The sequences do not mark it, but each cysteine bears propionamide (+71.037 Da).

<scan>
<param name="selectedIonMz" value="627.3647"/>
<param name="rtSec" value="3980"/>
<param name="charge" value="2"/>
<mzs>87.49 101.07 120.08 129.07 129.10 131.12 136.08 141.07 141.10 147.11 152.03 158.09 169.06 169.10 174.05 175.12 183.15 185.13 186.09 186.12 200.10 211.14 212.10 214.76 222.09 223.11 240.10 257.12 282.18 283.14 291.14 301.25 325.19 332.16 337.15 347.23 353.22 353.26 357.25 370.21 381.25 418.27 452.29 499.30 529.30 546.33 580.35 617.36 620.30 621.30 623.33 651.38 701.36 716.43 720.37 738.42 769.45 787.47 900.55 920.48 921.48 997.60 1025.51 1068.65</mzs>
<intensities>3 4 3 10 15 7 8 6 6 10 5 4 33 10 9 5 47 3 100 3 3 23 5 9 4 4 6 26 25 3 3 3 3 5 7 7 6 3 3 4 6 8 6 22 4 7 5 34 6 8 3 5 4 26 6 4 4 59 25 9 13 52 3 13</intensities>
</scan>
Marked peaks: 147.11: y(1)+ | 347.23: y(3)+ | 418.27: y(4)+ | 546.33: y(5)+ | 617.36: y(6)+ | 716.43: y(7)+ | 787.47: y(8)+ | 900.55: y(9)+ | 997.60: y(10)+ | 1068.65: y(11)+ | 186.09: b(2)+ | 257.12: b(3)+ | 129.10: y(1)-H2O+ | 529.30: y(5)-NH3+ | 769.45: y(8)-H2O+ | 169.06: b(2)-NH3+ | 240.10: b(3)-NH3+ | 337.15: b(4)-NH3+ | 158.09: a(2)+ | 141.10: internal AP-CO | 169.10: internal AP | 183.15: internal PL-CO | 185.13: internal LA | 200.10: internal QA | 211.14: internal PL | 282.18: internal APL | 353.22: internal APLA | 370.21: internal AVAQ | 381.25: internal PLAV | 452.29: internal PLAVA | 580.35: internal PLAVAQ | 101.07: imm Q
Assignment: GQAPLAVAQASLK - very strong, 99%
Modifications: none
Formula: C55H96N16O17
Theoretical neutral mass: 1252.7139 Da
Mass error: +0.7 ppm
Explained intensity: 76%
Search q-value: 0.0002
Precursor neutral mass: 1252.715 Da

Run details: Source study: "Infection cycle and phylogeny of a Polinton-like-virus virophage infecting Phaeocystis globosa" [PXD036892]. Recorded for this sample: method: Q Exactive HF. Protease: trypsin. Note that fragmentation was by HCD.